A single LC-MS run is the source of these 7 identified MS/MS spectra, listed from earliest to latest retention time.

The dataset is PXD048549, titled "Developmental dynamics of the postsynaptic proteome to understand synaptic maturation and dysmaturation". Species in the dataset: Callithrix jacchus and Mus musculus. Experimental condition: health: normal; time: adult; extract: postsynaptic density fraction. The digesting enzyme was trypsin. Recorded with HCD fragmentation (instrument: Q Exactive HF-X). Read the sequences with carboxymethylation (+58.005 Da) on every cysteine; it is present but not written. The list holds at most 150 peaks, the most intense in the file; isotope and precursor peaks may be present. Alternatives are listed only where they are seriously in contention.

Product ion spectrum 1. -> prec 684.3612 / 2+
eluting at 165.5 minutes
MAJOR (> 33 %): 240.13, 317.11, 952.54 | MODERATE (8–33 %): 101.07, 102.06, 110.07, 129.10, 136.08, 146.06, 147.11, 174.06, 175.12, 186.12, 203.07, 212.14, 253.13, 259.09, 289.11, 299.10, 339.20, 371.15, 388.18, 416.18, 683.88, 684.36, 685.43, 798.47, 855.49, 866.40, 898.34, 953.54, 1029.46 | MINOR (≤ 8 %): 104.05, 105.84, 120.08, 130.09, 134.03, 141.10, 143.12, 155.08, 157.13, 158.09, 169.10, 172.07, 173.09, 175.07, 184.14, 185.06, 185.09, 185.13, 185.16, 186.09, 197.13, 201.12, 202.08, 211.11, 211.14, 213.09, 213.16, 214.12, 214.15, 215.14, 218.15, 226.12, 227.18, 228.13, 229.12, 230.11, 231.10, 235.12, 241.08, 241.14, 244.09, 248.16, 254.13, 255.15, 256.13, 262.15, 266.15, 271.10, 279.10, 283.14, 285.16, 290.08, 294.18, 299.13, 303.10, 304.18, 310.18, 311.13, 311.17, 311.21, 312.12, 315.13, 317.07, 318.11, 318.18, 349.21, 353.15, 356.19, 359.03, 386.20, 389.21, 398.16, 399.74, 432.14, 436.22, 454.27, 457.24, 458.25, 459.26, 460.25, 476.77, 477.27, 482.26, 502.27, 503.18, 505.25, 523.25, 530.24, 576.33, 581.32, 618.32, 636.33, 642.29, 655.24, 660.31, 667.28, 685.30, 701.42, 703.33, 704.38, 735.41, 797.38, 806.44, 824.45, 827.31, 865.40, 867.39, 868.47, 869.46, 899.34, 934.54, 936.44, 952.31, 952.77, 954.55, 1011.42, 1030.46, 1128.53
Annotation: 129.10 = y1-H2O | 130.09 = y1-NH3 | 147.11 = y1 | 175.07 = a2 | 185.06 = b2-H2O | 201.12 = y2-NH3 | 203.07 = b2 | 218.15 = y2 | 289.11 = a3 | 299.10 = b3-H2O | 311.17 = int(NVP) | 317.11 = b3 | 318.11 = b3 isotope | 388.18 = a4 | 398.16 = b4-H2O | 399.74 = y8++ | 416.18 = b4 | 436.22 = int(PGPPS) | 476.77 = y10++ | 482.26 = int(PPSSI) | 523.25 = int(PGPPSS) | 581.32 = int(PPSSIV) | 684.36 = precursor++ | 701.42 = y7 | 798.47 = y8 | 855.49 = y9 | 934.54 = y10-H2O | 952.54 = y10 | 953.54 = y10 isotope | 954.55 = y10 2nd isotope
Best match: DSNVPGPPSSIVAK
Reliability: 99%
Modifications: none
Intensity explained: 39%
Residues whose order the peaks leave open: D1-S2, P8-V12

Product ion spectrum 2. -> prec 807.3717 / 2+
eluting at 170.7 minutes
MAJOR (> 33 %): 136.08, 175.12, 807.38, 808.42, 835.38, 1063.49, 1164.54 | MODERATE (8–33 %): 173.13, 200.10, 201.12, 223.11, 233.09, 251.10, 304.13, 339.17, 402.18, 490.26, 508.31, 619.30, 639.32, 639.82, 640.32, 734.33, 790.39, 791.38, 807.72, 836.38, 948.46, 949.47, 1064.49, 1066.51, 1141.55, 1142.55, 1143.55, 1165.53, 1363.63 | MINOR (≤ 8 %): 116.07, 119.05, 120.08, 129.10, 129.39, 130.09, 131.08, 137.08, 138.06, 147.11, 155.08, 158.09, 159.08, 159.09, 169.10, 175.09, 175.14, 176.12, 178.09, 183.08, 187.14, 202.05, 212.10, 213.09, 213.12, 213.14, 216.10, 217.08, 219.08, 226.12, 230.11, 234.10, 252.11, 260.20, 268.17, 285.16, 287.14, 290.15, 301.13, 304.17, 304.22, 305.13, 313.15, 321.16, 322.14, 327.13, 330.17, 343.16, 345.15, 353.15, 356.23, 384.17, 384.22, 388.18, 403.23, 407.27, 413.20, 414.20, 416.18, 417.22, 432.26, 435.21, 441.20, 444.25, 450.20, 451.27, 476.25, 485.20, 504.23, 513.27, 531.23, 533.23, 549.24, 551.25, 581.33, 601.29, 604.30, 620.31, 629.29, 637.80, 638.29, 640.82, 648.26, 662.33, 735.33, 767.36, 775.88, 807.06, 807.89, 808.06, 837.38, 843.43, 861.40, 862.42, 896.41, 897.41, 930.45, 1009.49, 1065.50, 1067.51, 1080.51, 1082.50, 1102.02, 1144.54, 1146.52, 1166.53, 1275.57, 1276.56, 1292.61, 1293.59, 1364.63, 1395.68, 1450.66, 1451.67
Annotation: 131.08 = int(SA-CO) | 136.08 = imm Y | 137.08 = imm Y isotope | 158.09 = y1-NH3 | 159.08 = int(SA) | 173.13 = int(SL-CO) | 175.12 = y1 | 176.12 = y1 isotope | 200.10 = int(AQ) | 201.12 = int(SL) | 212.10 = int(QT-H2O) | 217.08 = int(TD) | 223.11 = a2 | 230.11 = int(QT) | 233.09 = b2-H2O | 234.10 = b2-H2O isotope | 251.10 = b2 | 252.11 = b2 isotope | 287.14 = int(SAQ) | 290.15 = y2 | 304.13 = b3-H2O | 305.13 = b3-H2O isotope | 322.14 = b3 | 330.17 = int(TDI) | 388.18 = int(SAQT) | 403.23 = y3 | 416.18 = int(AQTD) | 450.20 = b4 | 490.26 = y4 | 533.23 = b5-H2O | 551.25 = b5 | 601.29 = y5-H2O | 619.30 = y5 | 620.31 = y5 isotope | 637.80 = y11-H2O++ | 638.29 = y11-H2O++ isotope | 648.26 = b6-H2O | 734.33 = y6 | 735.33 = y6 isotope | 835.38 = y7 | 836.38 = y7 isotope | 837.38 = y7 2nd isotope | 930.45 = y8-H2O | 948.46 = y8 | 949.47 = y8 isotope | 1063.49 = y9 | 1064.49 = y9 isotope | 1065.50 = y9 2nd isotope | 1146.52 = y10-H2O | 1164.54 = y10 | 1165.53 = y10 isotope | 1166.53 = y10 2nd isotope | 1275.57 = y11-NH3 | 1363.63 = y12 | 1364.63 = y12 isotope | 1450.66 = y13 | 1451.67 = y13 isotope
Best match: YSAQTDITDESLDR
Reliability: 99%
Modifications: none
Intensity explained: 50%
Residues whose order the peaks leave open: none

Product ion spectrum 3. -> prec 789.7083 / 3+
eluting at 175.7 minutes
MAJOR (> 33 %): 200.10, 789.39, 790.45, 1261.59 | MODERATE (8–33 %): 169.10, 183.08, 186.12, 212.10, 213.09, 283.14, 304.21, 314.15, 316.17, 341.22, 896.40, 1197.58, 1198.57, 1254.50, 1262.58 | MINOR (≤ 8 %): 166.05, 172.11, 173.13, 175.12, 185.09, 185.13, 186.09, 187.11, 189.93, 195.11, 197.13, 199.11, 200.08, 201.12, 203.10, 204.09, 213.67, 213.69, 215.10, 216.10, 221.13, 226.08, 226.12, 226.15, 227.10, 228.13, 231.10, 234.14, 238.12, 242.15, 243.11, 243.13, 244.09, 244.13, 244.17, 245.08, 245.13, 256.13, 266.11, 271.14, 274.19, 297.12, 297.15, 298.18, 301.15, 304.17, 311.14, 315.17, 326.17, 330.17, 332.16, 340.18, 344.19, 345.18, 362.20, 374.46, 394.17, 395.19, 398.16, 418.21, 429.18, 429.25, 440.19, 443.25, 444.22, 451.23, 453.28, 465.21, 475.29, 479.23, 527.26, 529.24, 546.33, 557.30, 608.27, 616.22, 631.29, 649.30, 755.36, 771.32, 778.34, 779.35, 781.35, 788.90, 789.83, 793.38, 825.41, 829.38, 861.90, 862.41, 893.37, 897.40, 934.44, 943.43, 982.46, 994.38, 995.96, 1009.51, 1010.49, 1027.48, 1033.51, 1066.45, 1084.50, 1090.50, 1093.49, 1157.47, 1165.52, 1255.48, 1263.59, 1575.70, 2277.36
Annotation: 172.11 = a2 | 175.12 = y1 | 183.08 = b2-NH3 | 200.10 = b2 | 238.12 = int(PAS-H2O) | 256.13 = int(PAS) | 297.12 = b3-NH3 | 297.15 = int(EGK-H2O) | 314.15 = b3 | 315.17 = int(EGK) | 332.16 = int(PAY) | 394.17 = b4-NH3 | 465.21 = b5-NH3 | 479.23 = int(PAYF) | 608.27 = int(PAYFE) | 631.29 = y13++ | 649.30 = y7 | 778.34 = y8 | 779.35 = y8 isotope | 829.38 = y9-CH4SO | 861.90 = y17++ | 862.41 = y17++ isotope | 893.37 = y9 | 934.44 = y18-H2O++ | 943.43 = y18++ | 1027.48 = y20++ | 1084.50 = y21++ | 1093.49 = y11 | 1197.58 = y13-CH4SO | 1261.59 = y13 | 1262.58 = y13 isotope | 1263.59 = y13 2nd isotope | 1575.70 = y16
Best match: AQNPAYFEGKPASLDEGAM(+15.99)AGAR
Reliability: 90%
Modifications: oxidation on M19
Intensity explained: 29%
Residues whose order the peaks leave open: A1-Q2, P4-A5, E8-K10, P11-A12, S13-L14, G17-A22

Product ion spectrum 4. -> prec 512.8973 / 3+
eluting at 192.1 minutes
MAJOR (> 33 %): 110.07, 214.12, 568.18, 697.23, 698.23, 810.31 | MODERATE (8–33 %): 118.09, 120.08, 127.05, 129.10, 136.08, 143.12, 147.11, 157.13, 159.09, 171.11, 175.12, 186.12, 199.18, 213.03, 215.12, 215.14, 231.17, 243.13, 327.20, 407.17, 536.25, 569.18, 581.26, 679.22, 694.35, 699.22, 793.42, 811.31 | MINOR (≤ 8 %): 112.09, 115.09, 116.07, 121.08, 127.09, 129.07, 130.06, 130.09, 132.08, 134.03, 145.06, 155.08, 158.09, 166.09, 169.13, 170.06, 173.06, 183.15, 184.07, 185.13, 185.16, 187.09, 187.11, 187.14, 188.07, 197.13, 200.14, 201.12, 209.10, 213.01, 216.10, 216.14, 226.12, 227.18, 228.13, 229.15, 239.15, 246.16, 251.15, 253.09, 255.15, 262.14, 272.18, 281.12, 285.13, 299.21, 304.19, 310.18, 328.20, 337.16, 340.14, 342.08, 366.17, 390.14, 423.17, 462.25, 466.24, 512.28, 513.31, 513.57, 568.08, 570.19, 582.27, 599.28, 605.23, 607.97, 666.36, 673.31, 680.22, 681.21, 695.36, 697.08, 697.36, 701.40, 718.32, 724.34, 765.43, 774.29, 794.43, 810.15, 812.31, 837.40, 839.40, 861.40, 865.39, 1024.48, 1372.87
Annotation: 110.07 = imm H | 120.08 = imm F | 121.08 = imm F isotope | 129.10 = y1-H2O | 130.09 = y1-NH3 | 136.08 = imm Y | 145.06 = a2 | 147.11 = y1 | 159.09 = imm W | 173.06 = b2 | 262.14 = y2 | 407.17 = b7++ | 462.25 = y4 | 724.34 = y6 | 861.40 = y7 | 1024.48 = y8
Best match: GDGPWYHFDTVDK
Reliability: 90%
Modifications: none
Intensity explained: 14%
Residues whose order the peaks leave open: G1-D2, G3-W5, F8-D9, T10-V11

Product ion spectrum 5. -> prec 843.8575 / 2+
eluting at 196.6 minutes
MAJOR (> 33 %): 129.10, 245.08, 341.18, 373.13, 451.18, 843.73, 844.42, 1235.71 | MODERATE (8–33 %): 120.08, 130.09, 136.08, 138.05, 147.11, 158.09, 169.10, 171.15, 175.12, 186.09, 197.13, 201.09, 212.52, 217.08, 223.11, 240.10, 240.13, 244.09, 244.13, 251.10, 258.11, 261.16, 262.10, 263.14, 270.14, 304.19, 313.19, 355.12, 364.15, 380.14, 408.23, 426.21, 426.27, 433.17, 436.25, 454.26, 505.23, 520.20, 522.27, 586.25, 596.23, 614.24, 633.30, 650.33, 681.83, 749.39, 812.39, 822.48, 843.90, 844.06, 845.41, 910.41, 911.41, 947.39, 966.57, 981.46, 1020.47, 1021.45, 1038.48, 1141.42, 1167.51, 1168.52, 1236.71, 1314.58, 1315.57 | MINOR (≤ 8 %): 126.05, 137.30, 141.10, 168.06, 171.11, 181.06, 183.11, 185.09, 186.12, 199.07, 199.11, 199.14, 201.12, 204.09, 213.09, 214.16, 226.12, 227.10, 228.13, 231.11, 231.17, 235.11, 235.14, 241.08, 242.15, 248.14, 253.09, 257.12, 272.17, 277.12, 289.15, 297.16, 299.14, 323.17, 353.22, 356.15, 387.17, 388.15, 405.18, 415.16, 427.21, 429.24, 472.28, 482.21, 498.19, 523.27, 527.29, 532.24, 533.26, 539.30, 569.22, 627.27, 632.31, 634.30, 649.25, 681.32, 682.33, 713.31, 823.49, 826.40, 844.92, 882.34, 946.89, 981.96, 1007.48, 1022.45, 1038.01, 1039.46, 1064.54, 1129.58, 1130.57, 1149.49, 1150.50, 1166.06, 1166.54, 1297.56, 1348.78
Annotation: 120.08 = imm F | 129.10 = y1-H2O | 130.09 = y1-NH3 | 147.11 = y1 | 217.08 = a2 | 244.13 = y2-NH3 | 245.08 = b2 | 261.16 = y2 | 355.12 = b3-H2O | 373.13 = b3 | 387.17 = int(EQF-H2O) | 405.18 = int(EQF) | 408.23 = y3 | 505.23 = y4-NH3 | 520.20 = b4 | 522.27 = y4 | 523.27 = y4 isotope | 633.30 = y5-NH3 | 634.30 = y5-NH3 isotope | 649.25 = b5 | 650.33 = y5 | 713.31 = y11-NH3++ | 749.39 = y6 | 910.41 = y7 | 911.41 = y7 isotope | 1021.45 = y8-NH3 | 1038.48 = y8 | 1149.49 = y9-H2O | 1150.50 = y9-NH3 | 1167.51 = y9 | 1168.52 = y9 isotope | 1297.56 = y10-NH3 | 1314.58 = y10 | 1315.57 = y10 isotope
Best match: DEQFEQCVQNFNK
Reliability: 99%
Modifications: only the fixed ones
Intensity explained: 27%
Residues whose order the peaks leave open: D1-E2

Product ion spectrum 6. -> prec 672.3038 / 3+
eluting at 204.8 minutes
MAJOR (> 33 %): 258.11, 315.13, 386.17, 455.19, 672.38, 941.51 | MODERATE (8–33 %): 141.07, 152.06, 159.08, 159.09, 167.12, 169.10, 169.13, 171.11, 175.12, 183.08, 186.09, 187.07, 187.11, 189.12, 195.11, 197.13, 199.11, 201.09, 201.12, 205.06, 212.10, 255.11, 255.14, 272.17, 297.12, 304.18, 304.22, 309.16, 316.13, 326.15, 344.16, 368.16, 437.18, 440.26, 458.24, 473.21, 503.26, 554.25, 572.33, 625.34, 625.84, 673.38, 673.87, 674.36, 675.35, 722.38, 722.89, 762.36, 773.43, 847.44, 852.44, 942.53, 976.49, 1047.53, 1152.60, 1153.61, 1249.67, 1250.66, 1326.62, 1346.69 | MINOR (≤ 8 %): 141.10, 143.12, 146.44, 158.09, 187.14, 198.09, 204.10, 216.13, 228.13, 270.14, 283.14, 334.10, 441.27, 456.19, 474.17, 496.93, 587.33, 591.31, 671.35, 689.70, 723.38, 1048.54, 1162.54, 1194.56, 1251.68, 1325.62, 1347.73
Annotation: 141.07 = b2-H2O | 158.09 = y1-NH3 | 159.08 = b2 | 175.12 = y1 | 474.17 = b5-H2O | 572.33 = y4 | 762.36 = y12++ | 847.44 = y6 | 976.49 = y7 | 1047.53 = y8 | 1162.54 = y9 | 1325.62 = y10 | 1326.62 = y10 isotope
Best match: GTM(+15.99)GEPTYDAEFQHFLR
Reliability: 90%
Modifications: oxidation on M3
Intensity explained: 9%
Residues whose order the peaks leave open: G1-T2, M3-E5, P6-T7, F12-Q13, H14-L16

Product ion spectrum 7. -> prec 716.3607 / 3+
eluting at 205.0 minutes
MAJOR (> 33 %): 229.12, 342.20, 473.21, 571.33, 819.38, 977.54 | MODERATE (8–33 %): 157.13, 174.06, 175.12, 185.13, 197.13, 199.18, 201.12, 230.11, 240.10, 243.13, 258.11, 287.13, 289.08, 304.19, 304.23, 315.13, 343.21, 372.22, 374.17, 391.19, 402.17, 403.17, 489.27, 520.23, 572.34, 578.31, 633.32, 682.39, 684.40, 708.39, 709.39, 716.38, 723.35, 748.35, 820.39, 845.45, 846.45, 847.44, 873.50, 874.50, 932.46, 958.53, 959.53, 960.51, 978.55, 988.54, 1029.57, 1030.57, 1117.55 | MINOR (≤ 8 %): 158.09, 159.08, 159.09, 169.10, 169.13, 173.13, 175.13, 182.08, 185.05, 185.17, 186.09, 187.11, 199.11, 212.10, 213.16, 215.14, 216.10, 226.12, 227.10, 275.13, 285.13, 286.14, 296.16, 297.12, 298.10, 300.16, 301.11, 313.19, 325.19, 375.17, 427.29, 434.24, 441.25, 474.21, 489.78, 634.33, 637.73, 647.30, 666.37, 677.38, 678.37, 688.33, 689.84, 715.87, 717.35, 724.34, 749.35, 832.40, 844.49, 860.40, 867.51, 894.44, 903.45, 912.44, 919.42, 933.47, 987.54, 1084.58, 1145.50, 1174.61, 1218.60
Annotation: 157.13 = a2 | 158.09 = y1-NH3 | 175.12 = y1 | 185.13 = b2 | 287.13 = y2-NH3 | 296.16 = b3-NH3 | 313.19 = b3 | 374.17 = y3-NH3 | 375.17 = y3-NH3 isotope | 391.19 = y3 | 441.25 = b4 | 520.23 = y4 | 633.32 = y5 | 748.35 = y6 | 749.35 = y6 isotope | 819.38 = y7 | 820.39 = y7 isotope | 912.44 = b9-NH3 | 932.46 = y8 | 933.47 = y8 isotope | 1117.55 = y10 | 1218.60 = y11
Best match: ALQQSNSSLTGQLADLESER
Reliability: 99%
Modifications: none
Intensity explained: 19%
Residues whose order the peaks leave open: A1-L2, S5-L9, G11-Q12, S18-E19